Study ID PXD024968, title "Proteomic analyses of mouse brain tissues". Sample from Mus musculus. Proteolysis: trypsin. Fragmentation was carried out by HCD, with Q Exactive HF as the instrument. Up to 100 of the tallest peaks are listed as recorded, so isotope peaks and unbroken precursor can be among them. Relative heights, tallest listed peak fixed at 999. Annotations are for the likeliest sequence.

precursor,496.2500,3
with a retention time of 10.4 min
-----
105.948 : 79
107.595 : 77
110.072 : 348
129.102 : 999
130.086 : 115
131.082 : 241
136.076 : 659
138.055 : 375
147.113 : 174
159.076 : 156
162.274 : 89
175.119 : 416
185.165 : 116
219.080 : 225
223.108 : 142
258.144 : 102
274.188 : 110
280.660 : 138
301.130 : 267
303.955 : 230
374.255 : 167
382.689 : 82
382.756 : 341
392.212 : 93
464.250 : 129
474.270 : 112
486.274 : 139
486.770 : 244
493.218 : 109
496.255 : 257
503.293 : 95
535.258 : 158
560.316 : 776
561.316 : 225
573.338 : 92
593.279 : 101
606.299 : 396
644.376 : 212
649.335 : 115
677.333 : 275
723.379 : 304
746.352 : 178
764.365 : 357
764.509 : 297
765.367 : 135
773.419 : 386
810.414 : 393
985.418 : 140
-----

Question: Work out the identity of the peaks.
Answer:
- 175.12: y1
- 374.26: y3
- 503.29: y4
- 560.32: y5
- 280.66: y5^2+
- 723.38: y6
- 810.41: y7
- 535.26: b4
- 606.30: b5
- 677.33: b6
- 764.37: b7
- 382.69: b7^2+
- 486.27: y4-NH3
- 746.35: b7-H2O
- 496.26: prec^3+
- 131.08: AS-CO internal
- 159.08: AS internal
- 136.08: imm. Y
- 561.32: y5 M+1
- 765.37: b7 M+1

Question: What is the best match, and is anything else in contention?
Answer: YRSQAASYGEAKR
Match confidence: almost certain, 99%